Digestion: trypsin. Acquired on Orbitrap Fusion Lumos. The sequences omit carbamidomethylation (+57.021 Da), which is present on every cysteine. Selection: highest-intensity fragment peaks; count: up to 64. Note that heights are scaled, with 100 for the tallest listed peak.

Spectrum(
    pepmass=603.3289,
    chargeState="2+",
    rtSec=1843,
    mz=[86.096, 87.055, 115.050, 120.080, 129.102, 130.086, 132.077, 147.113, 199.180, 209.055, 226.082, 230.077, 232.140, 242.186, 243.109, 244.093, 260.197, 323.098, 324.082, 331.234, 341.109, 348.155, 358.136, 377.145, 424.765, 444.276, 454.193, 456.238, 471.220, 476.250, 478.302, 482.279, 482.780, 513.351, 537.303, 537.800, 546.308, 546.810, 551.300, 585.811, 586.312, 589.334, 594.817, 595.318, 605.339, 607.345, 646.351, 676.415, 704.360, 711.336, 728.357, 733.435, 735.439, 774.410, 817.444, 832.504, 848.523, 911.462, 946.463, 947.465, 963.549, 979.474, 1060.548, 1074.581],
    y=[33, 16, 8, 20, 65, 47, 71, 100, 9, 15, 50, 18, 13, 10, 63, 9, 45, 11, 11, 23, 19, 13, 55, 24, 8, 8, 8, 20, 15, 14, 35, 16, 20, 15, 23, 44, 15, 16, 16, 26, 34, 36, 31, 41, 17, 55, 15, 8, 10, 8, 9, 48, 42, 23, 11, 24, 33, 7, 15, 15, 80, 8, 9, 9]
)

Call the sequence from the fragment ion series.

Precursor (2+) at m/z 603.3289: neutral mass 1204.643 Da.

The y ions, taken from the C-terminus, build up from water plus a proton (19.018):
y1 147.113: +128.095 = K
y2 260.197: +113.084 = L/I
y3 331.234: +71.037 = A
y4 478.302: +147.068 = F
y5 607.345: +129.043 = E
y6 735.439: +128.094 = K
y7 848.523: +113.084 = L/I
y8 963.549: +115.026 = D
From the last y ion to the intact peptide (MH+): 242.10 = a gap consistent with N + Q

b series, read from the N-terminus, starting from a proton (1.007):
b2 243.109: +242.102 = a gap consistent with N + Q
b3 358.136: +115.027 = D
b4 471.220: +113.084 = L/I
b6 728.357: +257.137 = a gap consistent with E + K, or R + T
b8 946.463: +218.106 = a gap consistent with A + F
Beyond the last b ion, up to the whole peptide (MH+, less water): 241.18 = a gap consistent with K + L/I

Result: [242.102]DLKEFALK, incomplete where a mass is shown. Mass does not tell L from I, so L stands for either.

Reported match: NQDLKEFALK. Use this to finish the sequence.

NQ accounts for the 242.102 gap (calc. 242.102).
The whole peptide comes to 1204.645 Da, against 1204.643 measured.

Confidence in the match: secure
Marked peaks:
- 147.11: y1
- 963.55: y8
- 129.10: y1-H2O
- 243.11: b2
- 358.14: b3
- 607.35: y5
- 226.08: b2-NH3
- 130.09: y1-NH3
- 260.20: y2
- 537.80: y9-NH3++
- 735.44: y6
- 595.32: p-NH3++ isotope
- 589.33: y5-H2O
- 478.30: y4
- 848.52: y7
- 86.10: immonium L/I
- 594.82: p-NH3++
- 331.23: y3
- 537.30: y9-H2O++
- 482.78: y8++ isotope
- 120.08: immonium F
- 341.11: b3-NH3
- 87.06: a1
- 482.28: y8++
- 546.81: y9++ isotope
- 947.47: b8 isotope
- 946.46: b8
- 471.22: b4
- 546.31: y9++
- 476.25: int. KEFA
- 348.16: int. EFA
- 242.19: y2-H2O
- 728.36: b6
- 244.09: int. QD
- 1074.58: y9-NH3
- 454.19: b4-NH3
- 711.34: b6-NH3
- 424.77: y7++